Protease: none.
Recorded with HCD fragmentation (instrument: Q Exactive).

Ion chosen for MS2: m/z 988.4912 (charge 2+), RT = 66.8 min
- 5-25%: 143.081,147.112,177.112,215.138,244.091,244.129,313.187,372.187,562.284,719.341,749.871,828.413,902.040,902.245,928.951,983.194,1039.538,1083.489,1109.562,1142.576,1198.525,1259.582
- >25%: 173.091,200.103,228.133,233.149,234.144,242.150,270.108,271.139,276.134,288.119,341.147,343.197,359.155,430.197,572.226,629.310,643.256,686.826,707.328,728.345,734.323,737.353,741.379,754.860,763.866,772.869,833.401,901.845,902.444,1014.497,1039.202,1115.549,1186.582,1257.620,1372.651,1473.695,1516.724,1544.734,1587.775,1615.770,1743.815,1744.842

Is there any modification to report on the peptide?
Nope.

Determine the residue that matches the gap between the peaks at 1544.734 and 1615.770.
Difference 71.036, in line with alanine (A) (residue mass 71.037).

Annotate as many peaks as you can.
233.149  y2 +IT
228.133  b2 +LN
741.379  b6
828.413  b7 +S
1014.497  b8 +W
1115.549  b9 +T
1186.582  b10 +A
1257.620  b11 +A
629.310  b11++
1372.651  b12 +D
686.826  b12++
1473.695  b13 +T
737.353  b13++
1544.734  b14 +A
772.869  b14++
1615.770  b15 +A
1743.815  b16 +Q
928.951  b17++ +I
215.138  y2-H2O
343.197  y3-H2O
728.345  b13-H2O++
763.866  b14-H2O++
1587.775  a15
143.081  int(AA)
173.091  int(TA)
200.103  int(AQ)
242.150  int(QI)
244.091  int(NE)
244.129  int(TAA)
270.108  int(ADT-H2O)
271.139  int(AAQ)
288.119  int(ADT)
313.187  int(AQI)
359.155  int(TAAD)
372.187  int(TAAQ)

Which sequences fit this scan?
- LNEDLRSWTAADTAAQIT (prob. 99%)

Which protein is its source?
HLA class I histocompatibility antigen, B alpha chain (HLA-B, P01889), residues 150 to 167; the same sequence is also encoded elsewhere (other genes: 1).

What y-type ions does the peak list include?
y2.